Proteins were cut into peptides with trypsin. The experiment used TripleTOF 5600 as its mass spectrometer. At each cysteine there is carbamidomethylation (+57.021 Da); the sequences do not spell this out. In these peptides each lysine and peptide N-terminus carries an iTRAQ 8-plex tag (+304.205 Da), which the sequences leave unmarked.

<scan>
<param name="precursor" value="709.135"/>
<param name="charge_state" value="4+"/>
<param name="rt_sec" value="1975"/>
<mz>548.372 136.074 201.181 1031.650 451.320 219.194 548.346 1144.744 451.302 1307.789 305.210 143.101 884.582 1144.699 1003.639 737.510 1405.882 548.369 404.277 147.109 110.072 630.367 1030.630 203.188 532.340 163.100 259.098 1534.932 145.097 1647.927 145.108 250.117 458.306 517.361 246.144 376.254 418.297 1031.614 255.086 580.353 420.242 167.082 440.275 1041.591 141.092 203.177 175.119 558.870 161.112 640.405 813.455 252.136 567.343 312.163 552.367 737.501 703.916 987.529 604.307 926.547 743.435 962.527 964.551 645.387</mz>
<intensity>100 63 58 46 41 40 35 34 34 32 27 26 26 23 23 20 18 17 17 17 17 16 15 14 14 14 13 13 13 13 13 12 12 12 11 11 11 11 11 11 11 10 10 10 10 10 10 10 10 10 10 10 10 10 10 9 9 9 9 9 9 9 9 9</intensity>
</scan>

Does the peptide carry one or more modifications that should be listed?
No.

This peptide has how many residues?
It has 15 residues.

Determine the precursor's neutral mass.
With 1.00728 as the proton mass, (m/z − 1.00728) × 4 = 2832.511 Da.

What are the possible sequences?
KFFIYVQNYEETDPK, probability 99%

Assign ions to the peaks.
y1 451.32, y2 548.37, b1 737.51, b2 884.58, b3 1031.65, b4 1144.74, b5 1307.79, b7 1534.93, y3-H2O 645.39, b10-NH3^2 962.53, a3 1003.64, Y immonium 136.07

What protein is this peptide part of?
Guanosine nucleotide diphosphate dissociation inhibitor (Ahy_B03g062363, A0A444ZU42), residues 154 to 168.